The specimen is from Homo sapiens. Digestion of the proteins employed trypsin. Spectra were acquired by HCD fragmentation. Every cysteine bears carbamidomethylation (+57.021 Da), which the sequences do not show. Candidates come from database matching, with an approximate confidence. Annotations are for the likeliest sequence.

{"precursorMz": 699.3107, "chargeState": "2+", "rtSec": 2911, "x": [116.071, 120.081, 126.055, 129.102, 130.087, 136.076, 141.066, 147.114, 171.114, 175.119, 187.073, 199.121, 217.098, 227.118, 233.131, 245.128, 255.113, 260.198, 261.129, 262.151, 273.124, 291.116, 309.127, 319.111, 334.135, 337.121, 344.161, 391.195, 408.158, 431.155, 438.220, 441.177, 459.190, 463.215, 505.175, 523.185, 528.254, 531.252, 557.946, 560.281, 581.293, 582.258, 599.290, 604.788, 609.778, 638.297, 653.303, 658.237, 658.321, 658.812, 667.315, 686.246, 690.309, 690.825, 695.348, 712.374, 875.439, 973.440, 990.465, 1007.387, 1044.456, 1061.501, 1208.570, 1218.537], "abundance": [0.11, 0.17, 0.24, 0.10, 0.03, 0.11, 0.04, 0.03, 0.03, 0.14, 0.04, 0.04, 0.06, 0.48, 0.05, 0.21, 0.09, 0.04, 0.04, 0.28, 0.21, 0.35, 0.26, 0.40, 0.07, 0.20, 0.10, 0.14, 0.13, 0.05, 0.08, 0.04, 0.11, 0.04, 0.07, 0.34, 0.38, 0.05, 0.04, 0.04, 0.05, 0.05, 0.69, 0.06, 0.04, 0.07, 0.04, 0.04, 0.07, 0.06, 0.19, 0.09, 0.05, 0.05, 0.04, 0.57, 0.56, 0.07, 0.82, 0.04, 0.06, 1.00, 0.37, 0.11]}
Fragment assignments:
y1+ +R: 175.12
y2+ +S: 262.15
y3+ +E: 391.20
y4+ +H: 528.25
y5+ +A: 599.29
y6+ +L: 712.37
y7+ +Y: 875.44
y7++: 438.22
y8+ +D: 990.47
y9+ +A: 1061.50
y9++: 531.25
y10+ +F: 1208.57
y10++: 604.79
b2+ +(+42.01)-M(+15.99)F: 337.12
b3+ +A: 408.16
b4+ +D: 523.19
b5+ +Y: 686.25
y2-NH3+: 245.13
y5-NH3+: 582.26
y6-NH3+: 695.35
y8-NH3+: 973.44
b2-CH4SO+: 273.12
b2-H2O+: 319.11
b3-CH4SO+: 344.16
b4-CH4SO+: 459.19
b4-H2O+: 505.18
a2+: 309.13
precursor-CH4SO++: 667.32
precursor-H2O++: 690.31
int. AD: 187.07
Imm-F: 120.08
Imm-Y: 136.08
ID: (+42.01)-M(+15.99)FADYLAHESR, probability 0.99
Bond coverage: 10 of 10
Protein: Coatomer subunit epsilon (COPE, O14579)
Taxon: Homo sapiens